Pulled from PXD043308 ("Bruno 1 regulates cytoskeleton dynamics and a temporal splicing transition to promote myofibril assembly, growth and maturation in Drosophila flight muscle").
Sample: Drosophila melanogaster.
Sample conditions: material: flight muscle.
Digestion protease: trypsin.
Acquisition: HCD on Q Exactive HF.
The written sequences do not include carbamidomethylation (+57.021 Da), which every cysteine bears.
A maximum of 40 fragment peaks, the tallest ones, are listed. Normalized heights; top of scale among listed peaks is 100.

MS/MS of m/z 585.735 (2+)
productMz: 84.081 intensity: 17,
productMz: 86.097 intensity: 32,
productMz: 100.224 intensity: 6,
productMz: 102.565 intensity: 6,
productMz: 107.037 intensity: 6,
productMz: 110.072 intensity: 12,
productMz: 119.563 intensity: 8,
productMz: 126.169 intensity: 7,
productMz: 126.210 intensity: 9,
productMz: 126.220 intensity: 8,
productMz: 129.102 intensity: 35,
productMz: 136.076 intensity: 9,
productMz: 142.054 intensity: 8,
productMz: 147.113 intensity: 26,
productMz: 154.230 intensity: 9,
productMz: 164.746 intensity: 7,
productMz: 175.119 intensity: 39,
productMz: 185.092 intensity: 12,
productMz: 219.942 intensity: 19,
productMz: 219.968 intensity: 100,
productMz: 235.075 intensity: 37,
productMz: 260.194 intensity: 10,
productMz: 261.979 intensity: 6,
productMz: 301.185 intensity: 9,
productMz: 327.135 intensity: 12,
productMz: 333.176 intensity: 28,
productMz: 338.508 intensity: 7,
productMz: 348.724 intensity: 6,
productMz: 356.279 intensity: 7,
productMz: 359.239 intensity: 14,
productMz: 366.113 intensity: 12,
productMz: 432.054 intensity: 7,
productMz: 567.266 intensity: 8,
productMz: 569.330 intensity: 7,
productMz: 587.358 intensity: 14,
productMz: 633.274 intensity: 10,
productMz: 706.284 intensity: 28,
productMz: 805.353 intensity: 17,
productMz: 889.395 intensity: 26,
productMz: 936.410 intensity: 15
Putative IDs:
  M(ox)SMVEEDGEK | 98%
Modifications: oxidation on M1; Chemical formula: C45H75N11O21S2; Explained intensity: 33%; Cleavages seen: 5 of 9; Protein's organism: Drosophila melanogaster; Order not fixed by the main ion series: M1-S2, E5-D7, G8-E9
Peak assignments: [(84.081, "immonium K-NH3"), (129.102, "y1-H2O"), (147.113, "y1"), (235.075, "b2"), (333.176, "y3"), (366.113, "b3"), (706.284, "y6"), (805.353, "y7"), (936.410, "y8")]